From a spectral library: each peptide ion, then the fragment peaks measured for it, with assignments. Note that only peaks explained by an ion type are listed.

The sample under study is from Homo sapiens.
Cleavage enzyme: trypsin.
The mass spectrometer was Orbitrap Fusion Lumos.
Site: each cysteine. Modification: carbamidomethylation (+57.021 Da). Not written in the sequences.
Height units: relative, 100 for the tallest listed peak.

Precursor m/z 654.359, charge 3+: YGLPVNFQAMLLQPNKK
193.097/14 <a2>
221.092/73 <b2>
275.208/10 <y2>
486.303/100 <y4>
543.304/15 <y14 3+>
543.638/18 <y14 3+ 13C>
597.336/24 <y5-NH3>
614.362/12 <y5>
716.390/21 <y12 2+>
727.445/34 <y6>
765.927/14 <y13 2+>
814.452/90 <y14 2+>
840.527/34 <y7>
901.452/16 <b8-H2O>
971.562/33 <y8>
1042.605/54 <y9>
1153.636/10 <y10-NH3>
1170.664/22 <y10>
1317.724/14 <y11>
1431.773/22 <y12>
Match confidence: high

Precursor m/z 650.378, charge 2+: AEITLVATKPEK
129.102/30 <y1-H2O>
147.112/9 <y1>
173.091/25 <a2>
187.144/15 <internal IT-CO>
201.086/69 <b2>
215.139/23 <internal IT>
227.104/9 <internal PE>
230.149/15 <internal TK>
286.177/9 <a3>
314.171/23 <b3>
373.207/51 <y3>
397.208/40 <b4-H2O>
415.218/38 <b4>
493.799/10 <y9 2+>
501.310/13 <y4>
510.298/16 <b5-H2O>
528.297/12 <b5>
550.338/8 <y10 2+>
602.352/16 <y5>
673.388/64 <y6>
772.455/100 <y7>
885.535/37 <y8>
986.587/63 <y9>
1099.674/15 <y10>
Match confidence: high

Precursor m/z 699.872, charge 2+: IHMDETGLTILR
175.118/18 <y1>
223.155/17 <a2>
251.150/54 <b2>
382.188/15 <b3>
643.331/39 <y11 2+>
902.529/18 <y8>
1017.555/43 <y9>
1148.595/100 <y10>
Match confidence: high